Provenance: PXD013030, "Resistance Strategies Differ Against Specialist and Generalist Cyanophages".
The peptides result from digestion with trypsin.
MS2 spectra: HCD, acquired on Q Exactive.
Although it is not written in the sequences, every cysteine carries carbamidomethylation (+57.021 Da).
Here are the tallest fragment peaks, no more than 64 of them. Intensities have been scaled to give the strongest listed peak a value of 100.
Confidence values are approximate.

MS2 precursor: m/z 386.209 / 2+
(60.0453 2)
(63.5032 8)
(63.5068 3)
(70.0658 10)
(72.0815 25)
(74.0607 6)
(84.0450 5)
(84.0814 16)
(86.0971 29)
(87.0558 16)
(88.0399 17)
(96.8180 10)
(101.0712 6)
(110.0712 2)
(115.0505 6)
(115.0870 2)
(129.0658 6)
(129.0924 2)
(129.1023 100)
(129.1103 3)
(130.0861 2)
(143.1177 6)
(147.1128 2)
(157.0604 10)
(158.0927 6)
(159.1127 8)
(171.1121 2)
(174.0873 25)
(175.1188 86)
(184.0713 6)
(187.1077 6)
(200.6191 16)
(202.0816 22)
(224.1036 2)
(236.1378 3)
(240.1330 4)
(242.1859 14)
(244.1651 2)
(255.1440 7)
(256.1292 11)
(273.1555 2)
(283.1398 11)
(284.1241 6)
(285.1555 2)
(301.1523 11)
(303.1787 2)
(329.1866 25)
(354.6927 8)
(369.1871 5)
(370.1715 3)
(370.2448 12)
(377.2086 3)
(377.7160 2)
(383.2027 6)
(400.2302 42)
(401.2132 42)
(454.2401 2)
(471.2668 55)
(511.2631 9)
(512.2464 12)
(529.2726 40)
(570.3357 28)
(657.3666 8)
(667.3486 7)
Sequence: NSVAPQR (confident)
Calculated mass: 770.4035 Da
Bond coverage: 6 of 6
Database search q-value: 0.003
Measured neutral mass: 770.403 Da
Cleavage: one end was not made by the enzyme
Residues the ladder does not order: none
Fragment annotation: 60.0453 imm. S; 70.0658 imm. P; 72.0815 imm. V; 84.0450 imm. Q-NH3; 87.0558 a1; 101.0712 imm. Q; 143.1177 internal VA-CO; 158.0927 y1-NH3; 159.1127 internal SV-CO; 171.1121 internal VA; 174.0873 a2; 175.1188 y1; 184.0713 b2-H2O; 187.1077 internal SV; 202.0816 b2; 236.1378 y4²⁺; 273.1555 a3; 283.1398 b3-H2O; 284.1241 b3-NH3; 301.1523 b3; 303.1787 y2; 329.1866 y6²⁺; 377.2086 precursor-H2O²⁺; 383.2027 y3-NH3; 400.2302 y3; 454.2401 y4-NH3; 471.2668 y4; 570.3357 y5; 657.3666 y6